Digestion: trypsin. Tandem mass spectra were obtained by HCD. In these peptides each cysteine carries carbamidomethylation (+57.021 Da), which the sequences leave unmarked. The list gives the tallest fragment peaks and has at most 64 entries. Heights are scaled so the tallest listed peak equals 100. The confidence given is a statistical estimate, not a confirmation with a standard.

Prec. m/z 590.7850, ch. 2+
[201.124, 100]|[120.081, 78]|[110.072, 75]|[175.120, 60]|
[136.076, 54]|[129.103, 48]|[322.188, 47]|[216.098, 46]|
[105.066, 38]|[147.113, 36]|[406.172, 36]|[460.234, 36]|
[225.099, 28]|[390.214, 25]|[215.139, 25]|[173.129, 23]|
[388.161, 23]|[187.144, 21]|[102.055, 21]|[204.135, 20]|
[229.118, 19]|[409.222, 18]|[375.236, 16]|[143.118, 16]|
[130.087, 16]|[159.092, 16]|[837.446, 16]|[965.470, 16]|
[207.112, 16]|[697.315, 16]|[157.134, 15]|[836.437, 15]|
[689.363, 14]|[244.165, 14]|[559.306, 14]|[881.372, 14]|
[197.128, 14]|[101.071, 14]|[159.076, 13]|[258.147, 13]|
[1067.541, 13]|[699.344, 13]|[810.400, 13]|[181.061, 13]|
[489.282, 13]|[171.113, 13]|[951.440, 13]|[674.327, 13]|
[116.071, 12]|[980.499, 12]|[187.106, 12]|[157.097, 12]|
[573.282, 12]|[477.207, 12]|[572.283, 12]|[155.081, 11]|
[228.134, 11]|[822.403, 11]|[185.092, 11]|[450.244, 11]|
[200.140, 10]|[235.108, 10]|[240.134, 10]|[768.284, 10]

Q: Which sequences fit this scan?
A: SQEFAEVWGK
ID confidence: 0.99

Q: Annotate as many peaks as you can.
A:
  147.11 y(1)
  204.14 y(2)
  390.21 y(3)
  489.28 y(4)
  689.36 y(6)
  836.44 y(7)
  965.47 y(8)
  216.10 b(2)
  129.10 y(1)-H2O
  130.09 y(1)-NH3
  187.11 y(2)-NH3
  101.07 Q immonium
  102.06 E immonium
  120.08 F immonium
  159.09 W immonium
  837.45 y(7) 13C